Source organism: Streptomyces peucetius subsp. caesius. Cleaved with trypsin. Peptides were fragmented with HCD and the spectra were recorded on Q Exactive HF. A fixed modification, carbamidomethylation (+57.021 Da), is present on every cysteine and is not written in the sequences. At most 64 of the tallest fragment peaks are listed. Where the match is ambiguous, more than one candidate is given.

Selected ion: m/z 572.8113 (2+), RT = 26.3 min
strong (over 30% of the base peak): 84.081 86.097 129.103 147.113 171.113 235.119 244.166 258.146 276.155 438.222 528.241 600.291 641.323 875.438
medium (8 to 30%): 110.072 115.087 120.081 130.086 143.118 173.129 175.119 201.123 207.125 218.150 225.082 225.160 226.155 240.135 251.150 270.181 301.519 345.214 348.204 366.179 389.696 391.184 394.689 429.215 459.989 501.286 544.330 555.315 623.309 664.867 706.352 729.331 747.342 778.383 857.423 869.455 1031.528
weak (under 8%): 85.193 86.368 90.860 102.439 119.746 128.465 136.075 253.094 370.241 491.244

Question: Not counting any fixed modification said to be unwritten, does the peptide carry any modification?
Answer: Negative.

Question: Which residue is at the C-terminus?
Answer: Lysine [K].

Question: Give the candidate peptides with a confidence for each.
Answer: IGVPHLHDEK [0.99]

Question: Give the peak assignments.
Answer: immonium K-NH3 (84.08); immonium L/I (86.10); immonium H (110.07); y1-H2O (129.10); y1-NH3 (130.09); a2 (143.12); y1 (147.11); b2 (171.11); internal PH-CO (207.13); internal PH (235.12); internal HL (251.15); internal HD (253.09); y2-H2O (258.15); b3 (270.18); y2 (276.16); internal PHL (348.20); internal LHD (366.18); y6++ (389.70); y3 (391.18); y7-H2O++ (429.22); y7++ (438.22); y4 (528.24); internal PHLHD (600.29); y5-H2O (623.31); y5 (641.32); internal PHLHDE (729.33); y6 (778.38); y7-H2O (857.42); b8 (869.46); y7 (875.44); y9 (1031.53)

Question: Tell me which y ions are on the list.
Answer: y1, y2, y3, y4, y5, y6, y7 and y9.